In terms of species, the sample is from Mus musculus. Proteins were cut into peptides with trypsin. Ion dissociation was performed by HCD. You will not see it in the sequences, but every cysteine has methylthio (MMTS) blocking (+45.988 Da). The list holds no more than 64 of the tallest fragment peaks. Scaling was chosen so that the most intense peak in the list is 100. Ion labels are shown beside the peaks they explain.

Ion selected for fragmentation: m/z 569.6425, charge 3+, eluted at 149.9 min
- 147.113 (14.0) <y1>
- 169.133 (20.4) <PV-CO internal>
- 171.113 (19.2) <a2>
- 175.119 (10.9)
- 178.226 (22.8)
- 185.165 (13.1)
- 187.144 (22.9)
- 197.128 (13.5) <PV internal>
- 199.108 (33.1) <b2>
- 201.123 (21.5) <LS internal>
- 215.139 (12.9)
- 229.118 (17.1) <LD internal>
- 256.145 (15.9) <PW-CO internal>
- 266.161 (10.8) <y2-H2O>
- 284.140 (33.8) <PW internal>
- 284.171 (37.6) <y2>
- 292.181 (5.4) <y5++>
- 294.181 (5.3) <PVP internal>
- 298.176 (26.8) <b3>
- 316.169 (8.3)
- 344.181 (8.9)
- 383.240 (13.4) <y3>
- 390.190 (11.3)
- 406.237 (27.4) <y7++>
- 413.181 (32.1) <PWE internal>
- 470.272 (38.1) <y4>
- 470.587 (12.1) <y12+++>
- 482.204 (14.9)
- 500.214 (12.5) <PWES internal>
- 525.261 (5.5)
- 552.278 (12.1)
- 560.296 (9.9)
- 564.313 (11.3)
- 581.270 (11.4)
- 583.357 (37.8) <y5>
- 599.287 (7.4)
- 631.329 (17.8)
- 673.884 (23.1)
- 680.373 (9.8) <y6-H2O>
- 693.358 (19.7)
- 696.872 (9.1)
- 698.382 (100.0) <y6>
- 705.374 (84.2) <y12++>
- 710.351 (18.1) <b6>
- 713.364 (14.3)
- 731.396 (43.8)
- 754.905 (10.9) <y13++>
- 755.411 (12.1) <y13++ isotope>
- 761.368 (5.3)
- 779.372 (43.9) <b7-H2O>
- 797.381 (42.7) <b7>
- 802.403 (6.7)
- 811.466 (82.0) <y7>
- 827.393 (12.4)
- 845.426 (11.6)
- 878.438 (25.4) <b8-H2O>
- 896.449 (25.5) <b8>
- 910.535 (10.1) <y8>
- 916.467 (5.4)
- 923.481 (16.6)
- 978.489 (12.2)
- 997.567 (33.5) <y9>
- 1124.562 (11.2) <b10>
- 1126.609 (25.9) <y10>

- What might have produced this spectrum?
  TPVPWESVLDLSVHK
Confidence: near certain
Other candidates: none close